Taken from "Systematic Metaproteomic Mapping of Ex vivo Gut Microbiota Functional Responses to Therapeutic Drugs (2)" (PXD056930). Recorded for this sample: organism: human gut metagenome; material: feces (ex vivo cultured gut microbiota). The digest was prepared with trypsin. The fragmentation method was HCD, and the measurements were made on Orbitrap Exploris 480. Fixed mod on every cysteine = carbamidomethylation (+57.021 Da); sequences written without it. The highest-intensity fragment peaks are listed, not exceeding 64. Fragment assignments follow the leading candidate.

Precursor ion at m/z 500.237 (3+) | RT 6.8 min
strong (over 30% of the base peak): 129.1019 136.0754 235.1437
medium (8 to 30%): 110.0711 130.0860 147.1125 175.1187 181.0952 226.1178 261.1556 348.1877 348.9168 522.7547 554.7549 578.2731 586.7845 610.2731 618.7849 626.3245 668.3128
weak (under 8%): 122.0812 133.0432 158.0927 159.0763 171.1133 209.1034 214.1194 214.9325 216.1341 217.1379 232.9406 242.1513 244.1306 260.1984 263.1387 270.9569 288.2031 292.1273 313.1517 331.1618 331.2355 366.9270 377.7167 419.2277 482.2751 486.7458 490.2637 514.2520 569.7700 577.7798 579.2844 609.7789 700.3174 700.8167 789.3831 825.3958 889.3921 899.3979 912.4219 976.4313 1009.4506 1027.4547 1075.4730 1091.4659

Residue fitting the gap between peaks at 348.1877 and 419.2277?
The distance between the peaks is 71.0400, which fits the residue mass of alanine (A), 71.0371.

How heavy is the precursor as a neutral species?
From (m/z − 1.00728) × 3 we get 1497.689 Da.

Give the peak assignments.
147.1125 (y1), 261.1556 (y2), 348.1877 (y3), 419.2277 (y4), 490.2637 (y5), 554.7549 (y10++), 618.7849 (y11++), 700.3174 (y12++), 263.1387 (b2), 129.1019 (y1-H2O), 130.0860 (y1-NH3), 244.1306 (y2-NH3), 331.1618 (y3-NH3), 522.7547 (y10-CH4SO++), 586.7845 (y11-CH4SO++), 609.7789 (y11-H2O++), 610.2731 (y11-NH3++), 668.3128 (y12-CH4SO++), 235.1437 (a2), 159.0763 (int. AS), 292.1273 (int. YQ), 136.0754 (immonium Y), 700.8167 (y12++ M+1)

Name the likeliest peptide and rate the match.
  VYQGEREM(+15.99)AASNK (99%)

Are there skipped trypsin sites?
n = 1; after R6.

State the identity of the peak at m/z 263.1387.
Assignment for m/z 263.1387: b2, i.e. the first 2 residues (VY), charge 1+.